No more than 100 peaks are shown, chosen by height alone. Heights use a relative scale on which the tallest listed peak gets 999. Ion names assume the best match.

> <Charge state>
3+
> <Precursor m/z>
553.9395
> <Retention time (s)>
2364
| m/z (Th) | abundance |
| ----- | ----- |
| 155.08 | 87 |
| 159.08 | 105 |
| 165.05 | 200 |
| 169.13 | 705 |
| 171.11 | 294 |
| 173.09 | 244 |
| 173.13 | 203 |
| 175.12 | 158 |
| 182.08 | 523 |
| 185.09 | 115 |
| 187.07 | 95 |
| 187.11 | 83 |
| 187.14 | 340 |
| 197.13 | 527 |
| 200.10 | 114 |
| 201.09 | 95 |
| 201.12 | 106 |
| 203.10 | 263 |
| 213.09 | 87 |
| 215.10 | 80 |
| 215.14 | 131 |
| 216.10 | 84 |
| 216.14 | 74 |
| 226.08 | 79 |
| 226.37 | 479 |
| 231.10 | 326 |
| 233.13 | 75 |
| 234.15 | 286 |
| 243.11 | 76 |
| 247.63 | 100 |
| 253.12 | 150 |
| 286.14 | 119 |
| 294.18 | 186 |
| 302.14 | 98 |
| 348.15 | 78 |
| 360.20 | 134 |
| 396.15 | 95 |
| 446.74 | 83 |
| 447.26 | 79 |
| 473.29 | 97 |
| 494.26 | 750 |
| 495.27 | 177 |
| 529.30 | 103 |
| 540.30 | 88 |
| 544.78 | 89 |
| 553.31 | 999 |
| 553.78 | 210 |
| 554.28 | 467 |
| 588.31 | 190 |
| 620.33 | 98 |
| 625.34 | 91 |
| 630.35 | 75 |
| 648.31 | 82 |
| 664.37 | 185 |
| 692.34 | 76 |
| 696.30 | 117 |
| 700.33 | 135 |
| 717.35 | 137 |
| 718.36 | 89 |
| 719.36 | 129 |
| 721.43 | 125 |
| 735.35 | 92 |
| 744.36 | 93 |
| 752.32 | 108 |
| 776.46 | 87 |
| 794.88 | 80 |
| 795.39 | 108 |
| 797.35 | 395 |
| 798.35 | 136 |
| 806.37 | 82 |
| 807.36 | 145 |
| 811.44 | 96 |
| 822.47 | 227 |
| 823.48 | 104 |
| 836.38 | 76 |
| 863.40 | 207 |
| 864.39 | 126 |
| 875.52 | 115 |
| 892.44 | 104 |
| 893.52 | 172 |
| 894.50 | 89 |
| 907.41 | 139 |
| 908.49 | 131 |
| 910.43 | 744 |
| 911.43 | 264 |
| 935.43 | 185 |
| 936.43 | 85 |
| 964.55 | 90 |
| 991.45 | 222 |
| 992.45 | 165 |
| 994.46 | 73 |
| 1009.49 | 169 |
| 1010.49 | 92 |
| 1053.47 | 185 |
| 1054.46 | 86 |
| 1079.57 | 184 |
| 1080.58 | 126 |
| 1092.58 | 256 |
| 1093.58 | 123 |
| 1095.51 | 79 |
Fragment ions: 234.15: y2 +SK, 494.26: y4 +PY, 247.63: y4^2+, 664.37: y6 +GI, 811.44: y7 +F, 908.49: y8 +P, 1092.58: y10 +PS, 744.36: y13^2+ +EEH, 794.88: y14^2+ +T, 173.09: b2 +AT, 302.14: b3 +E, 752.32: b7, 1053.47: b10 +PFG, 216.14: y2-18, 155.08: b2-18, 495.27: y4 13C, 795.39: y14^2+ 13C, 1093.58: y10 13C
Match: ATEEHPSPFGIPYSK
Probability correct: 99%
Alternatives: n/a
PTMs: none
Formula: C76H110N18O24
Calculated mass: 1658.7940 Da
Protein: Protein FAM83G (FAM83G, A6ND36)
Residues: 775-789
Observed mass: 1658.797 Da
Likely interfering peptide: TLKGETTTEAVDAATAEKVFK, 4+, precursor 553.30. Ions: 215.14: b2, 294.18: y2, 529.30: b5, 630.35: b6, 822.47: y7, 964.55: y9, 1079.57: y10

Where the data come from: In terms of species, the sample is from Homo sapiens. Experimental condition: strain: MCF7; material: cells; extract: pan-14-3-3 immunoprecipitation. Digestion of the proteins employed trypsin. The mass spectrometer used was Orbitrap Exploris 480, with HCD as the fragmentation method.